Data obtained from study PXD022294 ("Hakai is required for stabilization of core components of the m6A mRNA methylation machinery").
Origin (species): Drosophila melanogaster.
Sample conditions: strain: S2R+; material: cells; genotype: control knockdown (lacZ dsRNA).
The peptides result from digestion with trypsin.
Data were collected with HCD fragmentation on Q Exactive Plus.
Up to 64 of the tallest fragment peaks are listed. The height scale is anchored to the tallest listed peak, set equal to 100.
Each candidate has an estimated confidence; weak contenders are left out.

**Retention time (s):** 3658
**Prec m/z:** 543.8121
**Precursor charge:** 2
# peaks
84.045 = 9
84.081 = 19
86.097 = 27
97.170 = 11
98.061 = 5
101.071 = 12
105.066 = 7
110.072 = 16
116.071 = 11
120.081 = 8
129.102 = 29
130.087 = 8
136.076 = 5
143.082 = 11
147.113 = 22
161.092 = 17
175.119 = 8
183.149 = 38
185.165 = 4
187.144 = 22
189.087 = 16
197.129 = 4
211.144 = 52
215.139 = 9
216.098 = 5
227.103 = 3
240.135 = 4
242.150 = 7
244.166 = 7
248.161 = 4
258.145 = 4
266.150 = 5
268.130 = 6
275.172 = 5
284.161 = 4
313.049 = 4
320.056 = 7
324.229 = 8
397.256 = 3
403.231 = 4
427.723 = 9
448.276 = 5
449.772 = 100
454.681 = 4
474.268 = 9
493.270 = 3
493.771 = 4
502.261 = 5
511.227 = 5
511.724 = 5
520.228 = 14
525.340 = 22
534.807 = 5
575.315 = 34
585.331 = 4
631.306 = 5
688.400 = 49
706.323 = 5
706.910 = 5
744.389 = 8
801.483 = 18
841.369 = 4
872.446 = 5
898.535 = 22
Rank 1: STPLITAQQK
P(correct): 0.99
Modified residues: none
Monoisotopic mass: 1085.6081 Da
Cleavages seen: 8 of 9
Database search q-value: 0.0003
From protein: Centrosome-associated zinc finger protein Cp190 (Cp190, Q24478)
Residues: 406-415
Interpreted peaks:
* 84.05 = imm(Q-17)
* 84.08 = imm(K-17)
* 86.10 = imm(L/I)
* 101.07 = imm(Q)
* 129.10 = y1-18
* 130.09 = y1-17
* 147.11 = y1
* 161.09 = a2
* 183.15 = int(PL-28)
* 187.14 = int(IT-28)
* 189.09 = b2
* 197.13 = int(IT-18)
* 211.14 = int(PL)
* 215.14 = int(IT)
* 258.15 = a3
* 268.13 = b3-18
* 275.17 = y2
* 324.23 = int(PLI)
* 403.23 = y3
* 449.77 = y8^2
* 474.27 = y4
* 534.81 = precursor-18^2
* 575.32 = y5
* 688.40 = y6
* 801.48 = y7
* 898.54 = y8